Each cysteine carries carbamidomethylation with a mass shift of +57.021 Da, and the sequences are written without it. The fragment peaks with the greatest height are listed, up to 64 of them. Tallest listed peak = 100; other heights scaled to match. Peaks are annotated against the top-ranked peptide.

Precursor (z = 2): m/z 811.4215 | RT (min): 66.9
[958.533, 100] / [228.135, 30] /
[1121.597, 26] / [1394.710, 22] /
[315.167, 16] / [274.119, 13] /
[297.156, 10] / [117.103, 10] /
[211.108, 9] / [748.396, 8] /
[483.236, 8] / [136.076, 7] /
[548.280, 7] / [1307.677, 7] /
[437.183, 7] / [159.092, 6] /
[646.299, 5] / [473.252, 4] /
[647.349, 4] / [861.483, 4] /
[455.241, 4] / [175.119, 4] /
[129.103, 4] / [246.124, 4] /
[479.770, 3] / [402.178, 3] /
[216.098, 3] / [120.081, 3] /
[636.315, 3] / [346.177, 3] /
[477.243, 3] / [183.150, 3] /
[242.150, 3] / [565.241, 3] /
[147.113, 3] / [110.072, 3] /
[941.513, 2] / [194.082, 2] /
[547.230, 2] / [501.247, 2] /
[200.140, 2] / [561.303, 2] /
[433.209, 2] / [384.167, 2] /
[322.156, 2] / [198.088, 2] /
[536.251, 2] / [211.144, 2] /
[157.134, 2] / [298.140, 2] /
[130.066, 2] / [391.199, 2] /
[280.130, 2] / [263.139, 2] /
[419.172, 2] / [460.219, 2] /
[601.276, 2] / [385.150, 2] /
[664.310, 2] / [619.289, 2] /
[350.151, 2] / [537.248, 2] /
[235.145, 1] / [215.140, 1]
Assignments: 175.119 (y1); 477.243 (y4); 548.280 (y5); 647.349 (y6); 748.396 (y7); 861.483 (y8); 958.533 (y9); 479.770 (y9++); 1121.597 (y10); 561.303 (y10++); 1307.677 (y11); 1394.710 (y12); 228.135 (b2); 315.167 (b3); 501.247 (b4); 664.310 (b5); 460.219 (y4-NH3); 941.513 (y9-NH3); 211.108 (b2-NH3); 297.156 (b3-H2O); 298.140 (b3-NH3); 483.236 (b4-H2O); 646.299 (b5-H2O); 200.140 (a2); 473.252 (a4); 636.315 (a5); 183.150 (internal PI-CO); 198.088 (internal QS-H2O); 211.144 (internal PI); 215.140 (internal IT); 216.098 (internal QS); 246.124 (internal SW-CO); 274.119 (internal SW); 322.156 (internal WY-CO); 350.151 (internal WY); 384.167 (internal QSW-H2O); 402.178 (internal QSW); 419.172 (internal SWY-H2O); 437.183 (internal SWY); 565.241 (internal QSWY); 136.076 (immonium Y); 159.092 (immonium W)
Rank 1: VQSWYPITVATNSR
How sure: 99%
Modified residues: none
Chemical formula: C73H112N20O22
Error: +1.5 ppm
Share of listed intensity explained: 86%
Protein's organism: Homo sapiens
Observed mass: 1620.828 Da

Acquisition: The sample material stems from Homo sapiens. Recorded for this sample: material: bladder tissue; method: LC-MS/MS, Q Exactive HF. Ions fragmented via HCD.